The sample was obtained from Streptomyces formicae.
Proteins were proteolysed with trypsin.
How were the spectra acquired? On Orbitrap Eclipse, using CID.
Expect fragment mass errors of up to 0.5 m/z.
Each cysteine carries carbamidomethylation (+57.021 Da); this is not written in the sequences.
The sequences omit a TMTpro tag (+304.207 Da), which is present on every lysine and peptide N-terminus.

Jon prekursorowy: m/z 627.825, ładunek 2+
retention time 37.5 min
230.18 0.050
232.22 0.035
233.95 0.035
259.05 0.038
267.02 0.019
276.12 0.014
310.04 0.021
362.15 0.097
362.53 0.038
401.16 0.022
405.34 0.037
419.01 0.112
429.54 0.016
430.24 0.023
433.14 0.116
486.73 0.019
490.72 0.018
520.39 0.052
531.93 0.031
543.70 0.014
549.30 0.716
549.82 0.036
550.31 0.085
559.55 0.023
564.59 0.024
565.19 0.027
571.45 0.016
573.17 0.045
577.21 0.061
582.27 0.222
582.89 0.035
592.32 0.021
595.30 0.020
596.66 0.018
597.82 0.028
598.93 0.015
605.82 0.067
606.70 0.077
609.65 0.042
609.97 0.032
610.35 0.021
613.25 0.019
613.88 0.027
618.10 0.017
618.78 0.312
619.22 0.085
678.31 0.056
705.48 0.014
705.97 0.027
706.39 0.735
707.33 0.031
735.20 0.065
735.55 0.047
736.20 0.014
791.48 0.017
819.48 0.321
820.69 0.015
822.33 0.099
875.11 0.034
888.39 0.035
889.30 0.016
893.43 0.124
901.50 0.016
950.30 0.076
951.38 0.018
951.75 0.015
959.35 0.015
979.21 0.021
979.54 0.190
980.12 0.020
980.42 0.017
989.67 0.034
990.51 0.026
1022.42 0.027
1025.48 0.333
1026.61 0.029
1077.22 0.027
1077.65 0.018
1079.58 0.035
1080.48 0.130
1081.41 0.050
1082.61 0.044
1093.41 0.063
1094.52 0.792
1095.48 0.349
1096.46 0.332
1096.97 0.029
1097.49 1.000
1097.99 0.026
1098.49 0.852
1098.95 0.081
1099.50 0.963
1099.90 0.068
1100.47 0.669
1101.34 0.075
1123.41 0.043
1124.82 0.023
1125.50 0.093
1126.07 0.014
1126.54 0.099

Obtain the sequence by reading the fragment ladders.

Charge 2+ and m/z 627.825 put the neutral mass of the precursor at 1253.635 Da.

y ladder, read from the C-terminal end, beginning with water plus a proton (19.018):
y? 549.30: +530.28 = a gap that this step does not resolve
y? 678.31: +129.01 = E
y? 822.33: +144.02 = a gap that may be G + S (this step gives no order)
y? 893.43: +71.10 = A
MH+ - last y ion: 361.21 = G with the terminal +304.21

Series: b; read from: N-terminus; start: a proton (1.007):
b1 362.15: +361.14 = G with the terminal +304.21
b2 433.14: +70.99 = A
b3 520.39: +87.25 = S
b? 706.39: +186.00 = a gap that may be W, or A + D, or E + G, or S + V (this step gives no order)
b? 819.48: +113.09 = L/I
b? 979.54: +160.06 = C(+57.02)
b? 1080.48: +100.94 = T
From the final b ion to the full peptide (MH+, water subtracted): 156.15 = R

Joining the ladders at b 520.39 and y 678.31: 56.95 = G

The peptide GASGELCTR is the match, with a theoretical mass of 1253.636 Da. The masses do not tell L from I, so that choice is not read from the ladders.

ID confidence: 99%
Peak annotations: b(1) = 362.15, a(2) = 405.34, b(2) = 433.14, b(3) = 520.39, y(4) = 549.30, p-H2O^2+ = 618.78, y(5) = 678.31, b(5) = 706.39, b(5) 13C = 707.33, b(6) = 819.48, y(7) = 822.33, y(8) = 893.43, b(7) = 979.54, b(8) = 1080.48, b(8) 13C = 1081.41